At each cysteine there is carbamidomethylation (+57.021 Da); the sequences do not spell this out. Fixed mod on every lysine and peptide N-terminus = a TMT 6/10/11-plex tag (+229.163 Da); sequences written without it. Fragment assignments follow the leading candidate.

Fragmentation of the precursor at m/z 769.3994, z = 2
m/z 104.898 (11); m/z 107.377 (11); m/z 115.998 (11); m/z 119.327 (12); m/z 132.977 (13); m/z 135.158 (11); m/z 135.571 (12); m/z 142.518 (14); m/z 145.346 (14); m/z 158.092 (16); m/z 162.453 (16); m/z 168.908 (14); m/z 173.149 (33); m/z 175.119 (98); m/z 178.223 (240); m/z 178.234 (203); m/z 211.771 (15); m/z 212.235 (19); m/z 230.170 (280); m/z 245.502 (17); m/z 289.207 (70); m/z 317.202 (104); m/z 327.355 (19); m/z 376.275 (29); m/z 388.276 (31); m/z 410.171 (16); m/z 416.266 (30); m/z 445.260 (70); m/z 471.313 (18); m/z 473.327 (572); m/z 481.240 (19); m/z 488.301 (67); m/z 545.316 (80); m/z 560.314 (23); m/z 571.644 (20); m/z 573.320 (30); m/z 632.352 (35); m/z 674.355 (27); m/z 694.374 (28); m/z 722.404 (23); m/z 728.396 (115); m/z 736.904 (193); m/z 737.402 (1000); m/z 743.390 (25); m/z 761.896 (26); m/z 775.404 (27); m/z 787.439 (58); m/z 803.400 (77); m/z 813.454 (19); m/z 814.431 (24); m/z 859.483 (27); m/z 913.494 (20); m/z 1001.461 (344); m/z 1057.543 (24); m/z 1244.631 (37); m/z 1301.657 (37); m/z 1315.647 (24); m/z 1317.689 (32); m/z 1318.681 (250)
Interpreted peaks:
* 376.275 = y1 +K
* 473.327 = y2 +P
* 317.202 = b1 +S
* 416.266 = b2 +V
* 545.316 = b3 +E
* 674.355 = b4 +E
* 803.400 = b5 +E
* 1001.461 = b7-CH4SO
* 289.207 = a1
* 388.276 = a2
* 775.404 = a5
* 230.170 = tag ion
Best candidate: SVEEEM[Oxidation]DPK
Certainty: 0.90
Other candidates: none close
Mods: oxidation on M6; Calculated mass: 1536.7747 Da; Explained intensity: 35%; Bond coverage: 7 of 8; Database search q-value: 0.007; Source protein: Calcium/calmodulin-dependent protein kinase type IV (Camk4, P13234); Species: Rattus norvegicus; Residues whose order the peaks leave open: M6-D7

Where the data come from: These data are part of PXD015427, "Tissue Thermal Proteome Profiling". The biological material was derived from Rattus norvegicus. Heated tissue or blood lysates processed with modified SP3, trypsin digestion, TMT10 labelling; shotgun LC-MS/MS on Q Exactive and Orbitrap Fusion Lumos. The digestion used trypsin. The fragmentation method was HCD.